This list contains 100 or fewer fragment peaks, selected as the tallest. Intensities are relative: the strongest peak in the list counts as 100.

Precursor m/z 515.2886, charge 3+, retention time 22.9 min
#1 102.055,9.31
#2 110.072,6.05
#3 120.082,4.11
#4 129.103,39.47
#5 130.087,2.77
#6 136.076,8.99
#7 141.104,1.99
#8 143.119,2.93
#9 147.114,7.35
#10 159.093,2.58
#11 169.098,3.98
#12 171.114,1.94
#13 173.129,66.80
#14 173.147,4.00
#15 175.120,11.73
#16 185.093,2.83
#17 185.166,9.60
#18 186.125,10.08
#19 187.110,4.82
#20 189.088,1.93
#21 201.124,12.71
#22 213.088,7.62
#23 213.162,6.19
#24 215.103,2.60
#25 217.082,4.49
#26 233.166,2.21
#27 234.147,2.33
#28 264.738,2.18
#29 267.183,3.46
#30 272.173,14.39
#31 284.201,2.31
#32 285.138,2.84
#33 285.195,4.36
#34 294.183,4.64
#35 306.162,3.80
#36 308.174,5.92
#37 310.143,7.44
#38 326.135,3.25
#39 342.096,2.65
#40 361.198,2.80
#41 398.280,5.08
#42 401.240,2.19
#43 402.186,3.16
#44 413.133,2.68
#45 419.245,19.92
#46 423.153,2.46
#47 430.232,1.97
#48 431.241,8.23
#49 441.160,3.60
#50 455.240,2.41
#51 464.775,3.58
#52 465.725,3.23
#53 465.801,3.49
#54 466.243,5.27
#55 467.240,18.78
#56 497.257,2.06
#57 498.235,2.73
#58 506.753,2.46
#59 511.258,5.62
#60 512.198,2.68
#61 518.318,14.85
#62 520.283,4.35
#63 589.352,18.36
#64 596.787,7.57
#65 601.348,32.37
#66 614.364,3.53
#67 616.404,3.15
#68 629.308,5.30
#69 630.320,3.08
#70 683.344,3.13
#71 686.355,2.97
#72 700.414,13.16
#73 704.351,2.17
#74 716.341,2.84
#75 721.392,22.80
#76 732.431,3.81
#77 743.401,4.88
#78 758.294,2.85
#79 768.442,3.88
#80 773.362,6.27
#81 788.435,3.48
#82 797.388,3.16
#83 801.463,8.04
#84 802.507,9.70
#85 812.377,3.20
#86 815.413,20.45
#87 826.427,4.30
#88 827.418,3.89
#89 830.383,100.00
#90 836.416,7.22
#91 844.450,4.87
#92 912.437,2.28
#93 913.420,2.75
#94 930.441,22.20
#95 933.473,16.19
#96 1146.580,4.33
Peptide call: GKVLSEETVGIHFK [confident, 99%]
PTMs: none | Formula: C70H114N18O21 | Monoisotopic mass: 1542.8406 Da | Precursor mass error: +2.2 ppm | Share of listed intensity explained: 24% | Observed mass: 1542.844 Da
Matched peaks:
102.055	E immonium
110.072	H immonium
120.082	F immonium
129.103	y1-H2O
130.087	y1-NH3
147.114	y1
169.098	b2-NH3
186.125	b2
267.183	b3-H2O
285.195	b3
294.183	y2
398.280	b4
401.240	y7^2
431.241	y3
601.348	y5
614.364	b6
700.414	y6
743.401	b7
801.463	y7
826.427	b8-H2O
827.418	b8-NH3
844.450	b8
1146.580	y10

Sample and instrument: Source organism: Desulfofundulus sp. TPOSR. Conditions of this sample: strain: TPOSR (DSM 110707); genome: GCF_011393055.1; material: cells; treatment: lactate (20 mM) as electron donor; time: mid-exponential phase. Proteins were proteolysed with trypsin. How were the spectra acquired? On Orbitrap Exploris 480, using HCD.